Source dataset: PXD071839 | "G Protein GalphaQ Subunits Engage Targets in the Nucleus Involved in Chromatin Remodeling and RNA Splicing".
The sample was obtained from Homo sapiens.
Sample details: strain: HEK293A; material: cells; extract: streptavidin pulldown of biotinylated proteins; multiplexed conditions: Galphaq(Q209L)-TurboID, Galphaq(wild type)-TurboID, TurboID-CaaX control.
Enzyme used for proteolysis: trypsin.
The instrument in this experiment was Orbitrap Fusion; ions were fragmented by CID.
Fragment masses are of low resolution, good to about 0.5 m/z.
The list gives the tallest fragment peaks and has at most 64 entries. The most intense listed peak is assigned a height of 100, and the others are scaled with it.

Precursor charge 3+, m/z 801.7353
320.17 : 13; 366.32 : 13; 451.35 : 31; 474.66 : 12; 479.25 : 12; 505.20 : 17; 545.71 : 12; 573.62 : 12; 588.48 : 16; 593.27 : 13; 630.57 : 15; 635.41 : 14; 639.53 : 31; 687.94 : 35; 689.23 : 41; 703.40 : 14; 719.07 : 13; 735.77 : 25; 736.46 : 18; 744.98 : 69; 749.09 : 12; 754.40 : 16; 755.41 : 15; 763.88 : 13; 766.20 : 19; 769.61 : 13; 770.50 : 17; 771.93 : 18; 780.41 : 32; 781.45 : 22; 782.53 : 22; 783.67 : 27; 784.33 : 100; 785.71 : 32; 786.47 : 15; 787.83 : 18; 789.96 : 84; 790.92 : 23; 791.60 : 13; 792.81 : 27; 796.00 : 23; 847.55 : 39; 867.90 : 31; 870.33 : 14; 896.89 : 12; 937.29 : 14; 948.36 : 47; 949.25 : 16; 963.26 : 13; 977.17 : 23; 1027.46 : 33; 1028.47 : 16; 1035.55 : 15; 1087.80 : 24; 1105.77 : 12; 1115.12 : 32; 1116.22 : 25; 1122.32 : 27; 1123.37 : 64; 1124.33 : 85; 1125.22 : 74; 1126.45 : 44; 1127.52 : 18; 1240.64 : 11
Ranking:
1. [TMTpro]-SSSSTGSEVGGQSTGSN[Deamidated]HK[TMTpro] [98%]
Mods: a TMTpro tag on the N-terminus, deamidation on N17 and a TMTpro tag on K19
Molecular formula: C84[13C]14H161N25[15N]4O40
Calculated mass: 2402.1807 Da
Mass error: +1.4 ppm
Explained intensity: 24%
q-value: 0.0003
Taxon: Homo sapiens
Peak assignments: 451.35 y1, 588.48 y2, 703.40 y3, 847.55 y5, 948.36 y6, 474.66 y6++, 1035.55 y7, 639.53 y10++, 689.23 y11++, 963.26 y17++, 479.25 b2, 754.40 b5, 1027.46 b8, 1240.64 b11, 977.17 b18++, 796.00 precursor-H2O+++, 949.25 y6 isotope, 1028.47 b8 isotope